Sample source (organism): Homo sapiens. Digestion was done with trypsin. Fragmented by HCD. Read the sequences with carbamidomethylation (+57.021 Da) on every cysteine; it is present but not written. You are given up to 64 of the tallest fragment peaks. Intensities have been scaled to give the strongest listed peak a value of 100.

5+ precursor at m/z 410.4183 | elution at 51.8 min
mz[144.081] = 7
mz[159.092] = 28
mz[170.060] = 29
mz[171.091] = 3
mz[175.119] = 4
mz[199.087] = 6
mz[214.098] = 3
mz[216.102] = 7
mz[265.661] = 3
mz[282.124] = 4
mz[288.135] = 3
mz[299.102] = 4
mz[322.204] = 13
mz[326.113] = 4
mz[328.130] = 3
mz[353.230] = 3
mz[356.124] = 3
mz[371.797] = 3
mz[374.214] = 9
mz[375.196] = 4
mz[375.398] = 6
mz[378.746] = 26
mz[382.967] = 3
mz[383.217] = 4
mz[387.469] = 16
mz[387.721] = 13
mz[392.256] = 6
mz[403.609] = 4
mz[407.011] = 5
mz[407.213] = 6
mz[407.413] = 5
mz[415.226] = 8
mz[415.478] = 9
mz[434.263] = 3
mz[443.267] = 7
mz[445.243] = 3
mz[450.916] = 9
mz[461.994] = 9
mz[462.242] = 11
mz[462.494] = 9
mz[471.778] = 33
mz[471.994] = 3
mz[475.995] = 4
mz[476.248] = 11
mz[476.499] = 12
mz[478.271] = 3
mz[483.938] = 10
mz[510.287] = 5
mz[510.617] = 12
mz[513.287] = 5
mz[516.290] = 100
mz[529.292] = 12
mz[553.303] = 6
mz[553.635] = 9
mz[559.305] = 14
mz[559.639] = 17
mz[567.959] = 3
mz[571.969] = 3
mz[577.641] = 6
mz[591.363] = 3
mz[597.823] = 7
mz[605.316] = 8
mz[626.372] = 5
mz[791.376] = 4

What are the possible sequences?
WWEPVRHDGELLRGAAR [firm, 99%]

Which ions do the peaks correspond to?
159.09: imm W
175.12: y1
265.66: y5²⁺
322.20: y6²⁺
353.23: internal PVR
374.21: y4
378.75: y7²⁺
407.01: p-NH3⁵⁺
407.21: p-NH3⁵⁺ M+1
407.41: p-NH3⁵⁺ M+2
434.26: y8-H2O²⁺
443.27: y8²⁺
450.92: y12³⁺
471.78: y9²⁺
483.94: y13³⁺
513.29: y5-NH3
516.29: y14³⁺
529.29: y10²⁺
559.31: y15³⁺
559.64: y15³⁺ M+1
597.82: y11²⁺
605.32: internal PVRHD
626.37: y6-NH3

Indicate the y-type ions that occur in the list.
y1, y4, y5, y6, y7, y8, y9, y10, y11, y12, y13, y14 and y15.

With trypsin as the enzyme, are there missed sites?
2 (after R6 and R13).

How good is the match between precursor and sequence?
The error is +2.5 ppm, given a calculated m/z of 410.4173.

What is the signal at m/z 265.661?
m/z 265.661 is labelled y5²⁺, which refers to the last 5 residues (RGAAR), charge 2+.